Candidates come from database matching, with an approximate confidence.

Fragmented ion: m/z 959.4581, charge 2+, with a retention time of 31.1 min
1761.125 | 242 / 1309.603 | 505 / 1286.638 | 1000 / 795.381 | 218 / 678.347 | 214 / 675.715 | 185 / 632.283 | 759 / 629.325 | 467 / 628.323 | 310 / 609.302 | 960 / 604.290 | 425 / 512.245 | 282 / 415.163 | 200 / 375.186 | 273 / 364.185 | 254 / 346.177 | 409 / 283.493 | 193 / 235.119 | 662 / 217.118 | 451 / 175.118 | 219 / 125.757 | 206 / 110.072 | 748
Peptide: YSIMHPGTHVWPHTGPT
Certainty: 90%
Competing matches: none found
Matched intensity: 76%; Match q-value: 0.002; Organism: Homo sapiens; Precursor neutral mass: 1916.902 Da; Order not shown by the fragments: Y1-I3, M4-H5, P6-V10, T14-G15, P16-T17
Fragment ions: 110.072 Imm-H | 217.118 y2 | 235.119 HP internal | 346.177 b3-H2O | 364.185 b3 | 375.186 y4 | 512.245 y5 | 604.290 a5 | 609.302 y6 | 632.283 b5 | 795.381 y7 | 1286.638 y12 | 1309.603 b11

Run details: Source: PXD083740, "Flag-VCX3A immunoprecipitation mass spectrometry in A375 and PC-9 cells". Sample species: Homo sapiens. Recorded for this sample: material: nuclear extract; genotype: doxycycline-inducible 3xFlag-VCX3A; extract: anti-Flag immunoprecipitate. Enzyme used for proteolysis: trypsin. Tandem mass spectra were obtained on Q Exactive HF by means of HCD fragmentation.